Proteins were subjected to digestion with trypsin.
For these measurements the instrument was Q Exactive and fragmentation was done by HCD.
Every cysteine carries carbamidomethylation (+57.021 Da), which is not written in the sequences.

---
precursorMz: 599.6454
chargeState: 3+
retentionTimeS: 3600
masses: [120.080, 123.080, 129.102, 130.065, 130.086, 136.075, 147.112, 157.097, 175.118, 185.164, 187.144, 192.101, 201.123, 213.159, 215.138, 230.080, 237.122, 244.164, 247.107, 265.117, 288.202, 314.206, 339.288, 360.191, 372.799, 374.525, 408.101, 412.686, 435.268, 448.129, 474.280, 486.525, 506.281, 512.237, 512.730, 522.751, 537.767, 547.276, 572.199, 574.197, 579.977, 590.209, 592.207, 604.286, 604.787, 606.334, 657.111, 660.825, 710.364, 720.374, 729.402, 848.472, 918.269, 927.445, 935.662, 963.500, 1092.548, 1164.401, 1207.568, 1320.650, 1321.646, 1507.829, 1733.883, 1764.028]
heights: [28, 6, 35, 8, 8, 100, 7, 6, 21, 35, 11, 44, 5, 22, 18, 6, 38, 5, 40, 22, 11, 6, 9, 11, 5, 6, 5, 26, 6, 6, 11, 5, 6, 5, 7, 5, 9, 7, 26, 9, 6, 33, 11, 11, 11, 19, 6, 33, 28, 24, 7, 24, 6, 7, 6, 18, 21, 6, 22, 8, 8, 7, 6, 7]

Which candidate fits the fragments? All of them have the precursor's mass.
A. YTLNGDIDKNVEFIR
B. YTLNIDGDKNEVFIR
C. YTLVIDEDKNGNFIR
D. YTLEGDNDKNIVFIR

It's C: YTLVIDEDKNGNFIR.

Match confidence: 99%
Labelled peaks:
175.118 → y1+
288.202 → y2+
435.268 → y3+
606.334 → y5+
720.374 → y6+
848.472 → y7+
963.500 → y8+
1092.548 → y9+
1207.568 → y10+
604.286 → y10++
1320.650 → y11+
660.825 → y11++
710.364 → y12++
265.117 → b2+
537.767 → y9-H2O++
247.107 → b2-H2O+
360.191 → b3-H2O+
237.122 → a2+
185.164 → internal LV-CO
187.144 → internal TL-CO
213.159 → internal LV
215.138 → internal TL
314.206 → internal TLV
120.080 → immonium F
136.075 → immonium Y
604.787 → y10++ M+1
1321.646 → y11+ M+1